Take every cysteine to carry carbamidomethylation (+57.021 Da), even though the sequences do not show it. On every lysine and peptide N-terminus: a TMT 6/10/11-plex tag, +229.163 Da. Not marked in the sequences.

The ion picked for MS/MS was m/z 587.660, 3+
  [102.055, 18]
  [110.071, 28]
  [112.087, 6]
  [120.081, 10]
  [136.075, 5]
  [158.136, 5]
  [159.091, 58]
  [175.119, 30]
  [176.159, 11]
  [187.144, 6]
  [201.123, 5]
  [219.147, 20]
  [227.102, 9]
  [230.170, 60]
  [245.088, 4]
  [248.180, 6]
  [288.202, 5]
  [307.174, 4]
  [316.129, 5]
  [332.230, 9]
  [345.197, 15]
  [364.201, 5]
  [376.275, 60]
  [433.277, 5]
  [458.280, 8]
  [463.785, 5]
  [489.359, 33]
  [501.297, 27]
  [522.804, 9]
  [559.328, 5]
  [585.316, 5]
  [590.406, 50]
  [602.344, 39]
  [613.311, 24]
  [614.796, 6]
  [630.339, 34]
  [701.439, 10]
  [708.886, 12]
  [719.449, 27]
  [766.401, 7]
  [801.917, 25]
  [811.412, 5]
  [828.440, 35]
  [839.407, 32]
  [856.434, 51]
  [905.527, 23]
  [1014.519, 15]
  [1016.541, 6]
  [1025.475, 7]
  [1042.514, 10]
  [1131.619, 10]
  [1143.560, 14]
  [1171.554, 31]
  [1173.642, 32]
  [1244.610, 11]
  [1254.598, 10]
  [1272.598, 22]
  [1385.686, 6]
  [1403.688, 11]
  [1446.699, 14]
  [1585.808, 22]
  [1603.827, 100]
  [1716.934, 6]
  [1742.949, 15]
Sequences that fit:
#1 DREPEWETLK, 0.99
Modified residues: only the fixed ones
Monoisotopic mass: 1759.9510 Da
Intensity explained: 63%
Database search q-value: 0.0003
Organism: Nematostella vectensis
Observed mass: 1759.958 Da
Fragment annotation:
  [102.055, 18] "imm. E"
  [110.071, 28] "?"
  [112.087, 6] "imm. R-NH3"
  [120.081, 10] "?"
  [136.075, 5] "?"
  [158.136, 5] "?"
  [159.091, 58] "imm. W"
  [175.119, 30] "?"
  [176.159, 11] "?"
  [187.144, 6] "?"
  [201.123, 5] "?"
  [219.147, 20] "?"
  [227.102, 9] "int EP"
  [230.170, 60] "whole tag"
  [245.088, 4] "?"
  [248.180, 6] "?"
  [288.202, 5] "?"
  [307.174, 4] "?"
  [316.129, 5] "int EW"
  [332.230, 9] "?"
  [345.197, 15] "b1"
  [364.201, 5] "b4^2+"
  [376.275, 60] "y1"
  [433.277, 5] "?"
  [458.280, 8] "?"
  [463.785, 5] "?"
  [489.359, 33] "y2"
  [501.297, 27] "b2"
  [522.804, 9] "?"
  [559.328, 5] "?"
  [585.316, 5] "?"
  [590.406, 50] "y3"
  [602.344, 39] "a3"
  [613.311, 24] "b3-NH3"
  [614.796, 6] "?"
  [630.339, 34] "b3"
  [701.439, 10] "y4-H2O"
  [708.886, 12] "y9^2+"
  [719.449, 27] "y4"
  [766.401, 7] "?"
  [801.917, 25] "?"
  [811.412, 5] "?"
  [828.440, 35] "a5"
  [839.407, 32] "b5-NH3"
  [856.434, 51] "b5"
  [905.527, 23] "y5"
  [1014.519, 15] "a6"
  [1016.541, 6] "?"
  [1025.475, 7] "?"
  [1042.514, 10] "b6"
  [1131.619, 10] "y7"
  [1143.560, 14] "a7"
  [1171.554, 31] "b7"
  [1173.642, 32] "?"
  [1244.610, 11] "a8"
  [1254.598, 10] "b8-H2O"
  [1272.598, 22] "b8"
  [1385.686, 6] "b9"
  [1403.688, 11] "?"
  [1446.699, 14] "?"
  [1585.808, 22] "?"
  [1603.827, 100] "?"
  [1716.934, 6] "?"
  [1742.949, 15] "?"

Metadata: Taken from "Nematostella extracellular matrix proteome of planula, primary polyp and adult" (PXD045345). The analysed material came from Nematostella vectensis. Sample details: material: decellularized mesoglea (extracellular matrix). Protease used: trypsin. The instrument used was Q Exactive.